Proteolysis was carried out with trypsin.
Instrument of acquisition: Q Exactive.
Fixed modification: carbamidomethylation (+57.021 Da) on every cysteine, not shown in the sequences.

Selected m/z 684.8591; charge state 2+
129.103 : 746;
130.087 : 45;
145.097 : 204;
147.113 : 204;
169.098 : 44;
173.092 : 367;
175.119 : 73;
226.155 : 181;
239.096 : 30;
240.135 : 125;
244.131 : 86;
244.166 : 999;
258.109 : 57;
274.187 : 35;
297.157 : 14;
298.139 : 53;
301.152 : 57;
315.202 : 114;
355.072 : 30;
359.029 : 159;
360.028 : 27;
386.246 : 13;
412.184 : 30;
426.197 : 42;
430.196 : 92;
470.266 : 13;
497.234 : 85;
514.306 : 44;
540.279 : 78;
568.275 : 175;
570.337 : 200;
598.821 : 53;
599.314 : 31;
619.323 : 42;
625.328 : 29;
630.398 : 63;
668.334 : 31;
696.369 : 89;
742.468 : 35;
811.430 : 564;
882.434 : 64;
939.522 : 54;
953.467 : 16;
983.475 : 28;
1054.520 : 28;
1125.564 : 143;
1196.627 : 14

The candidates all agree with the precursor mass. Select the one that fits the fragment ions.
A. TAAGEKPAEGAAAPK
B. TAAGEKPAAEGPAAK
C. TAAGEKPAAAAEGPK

A (TAAGEKPAEGAAAPK). How many b and y ions match? 17 for A, 12 for B and 12 for C.

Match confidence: 99%
Peak identities:
147.11  y1
244.17  y2
315.20  y3
386.25  y4
514.31  y6
811.43  y9
939.52  y10
470.27  y10^2
1196.63  y13
598.82  y13^2
173.09  b2
244.13  b3
301.15  b4
430.20  b5
983.48  b11
1054.52  b12
1125.56  b13
129.10  y1-H2O
130.09  y1-NH3
226.16  y2-H2O
625.33  y7-H2O
696.37  y8-H2O
412.18  b5-H2O
540.28  b6-H2O
145.10  a2
169.10  int(PA)
240.14  int(AAP)
258.11  int(AGE)
298.14  int(PAE)
426.20  int(PAEGA)
497.23  int(PAEGAA)